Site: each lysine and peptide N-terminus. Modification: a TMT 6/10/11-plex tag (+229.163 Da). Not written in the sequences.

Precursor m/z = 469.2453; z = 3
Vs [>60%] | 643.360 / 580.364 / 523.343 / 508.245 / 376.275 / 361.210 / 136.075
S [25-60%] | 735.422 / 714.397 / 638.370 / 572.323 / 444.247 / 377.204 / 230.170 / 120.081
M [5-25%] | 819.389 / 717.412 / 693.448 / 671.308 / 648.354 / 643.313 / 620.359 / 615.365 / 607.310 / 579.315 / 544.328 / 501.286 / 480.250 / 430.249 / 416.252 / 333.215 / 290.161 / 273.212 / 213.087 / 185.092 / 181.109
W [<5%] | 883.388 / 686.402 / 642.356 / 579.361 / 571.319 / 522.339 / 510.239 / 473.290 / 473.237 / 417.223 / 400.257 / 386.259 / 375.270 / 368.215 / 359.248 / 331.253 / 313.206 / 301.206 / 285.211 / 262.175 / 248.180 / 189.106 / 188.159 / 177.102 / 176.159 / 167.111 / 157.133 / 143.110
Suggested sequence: MM(+15.99)YPDFK
Assignment confidence: toss-up, 60%
Competing matches: M(+15.99)MYPDFK (toss-up, 40%)
Localization is not certain.
Ion assignments for the leading candidate: 120.081 = imm F, 136.075 = imm Y, 185.092 = internal PD-CO, 213.087 = internal PD, 230.170 = whole tag, 262.175 = y(2)²⁺, 333.215 = a(1), 359.248 = y(1)-NH3, 361.210 = b(1), 368.215 = y(4)²⁺, 376.275 = y(1), 444.247 = b(2)-CH4SO, 480.250 = a(2), 508.245 = b(2), 523.343 = y(2), 607.310 = b(3)-CH4SO, 620.359 = y(3)-H2O, 638.370 = y(3), 643.313 = a(3), 671.308 = b(3), 717.412 = y(4)-H2O, 735.422 = y(4), 819.389 = b(5)-CH4SO, 883.388 = b(5)

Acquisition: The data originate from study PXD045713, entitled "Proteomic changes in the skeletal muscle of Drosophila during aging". The sample is from Drosophila melanogaster. Recorded for this sample: run type: fraction series; strain: w1118; material: thorax (skeletal muscle), male; mixed conditions: age 1 week and 8 weeks; fraction: 4. The digestion used trypsin. Instrument: Orbitrap Fusion; fragmentation: HCD.